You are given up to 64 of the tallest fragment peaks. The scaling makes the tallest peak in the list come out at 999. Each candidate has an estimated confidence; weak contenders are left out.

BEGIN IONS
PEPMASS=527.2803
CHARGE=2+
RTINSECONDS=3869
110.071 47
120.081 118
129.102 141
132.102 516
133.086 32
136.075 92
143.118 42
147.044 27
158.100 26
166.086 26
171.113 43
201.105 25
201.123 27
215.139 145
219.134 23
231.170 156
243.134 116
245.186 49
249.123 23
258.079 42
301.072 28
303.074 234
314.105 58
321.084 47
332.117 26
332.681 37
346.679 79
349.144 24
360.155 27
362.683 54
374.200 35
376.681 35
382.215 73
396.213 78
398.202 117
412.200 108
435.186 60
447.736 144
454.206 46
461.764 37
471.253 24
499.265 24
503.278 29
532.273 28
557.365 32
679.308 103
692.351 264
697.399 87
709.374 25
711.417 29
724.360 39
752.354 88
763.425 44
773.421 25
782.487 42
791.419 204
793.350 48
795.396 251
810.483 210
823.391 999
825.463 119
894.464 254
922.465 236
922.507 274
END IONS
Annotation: 120.081 imm. F, 132.102 y1, 136.075 imm. Y, 143.118 int. AV-CO, 171.113 int. AV, 201.105 a2, 231.170 y2, 376.681 b6 2+, 412.200 b7 2+, 461.764 y8 2+, 532.273 b4, 692.351 int. PFRGYA, 724.360 a6, 752.354 b6, 795.396 a7, 823.391 b7, 825.463 y7, 894.464 a8, 922.465 b8, 922.507 y8
Ranked matches:
* MPFRGYAVL - 0.99
Modifications: none; Chemical formula: C50H76N12O11S; Theoretical neutral mass: 1052.5477 Da; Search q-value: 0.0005; From protein: Fatty acid synthase (FASN, P49327); Protein positions: 465-473; Neutral mass: 1052.546 Da; Residues the ladder does not order: F3-R4, G5-Y6

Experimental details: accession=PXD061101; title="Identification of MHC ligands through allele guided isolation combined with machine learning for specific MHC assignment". Taxonomy: Homo sapiens. Take into account that no protease digestion was applied to these peptides. The instrument in this experiment was Q Exactive; ions were fragmented by HCD.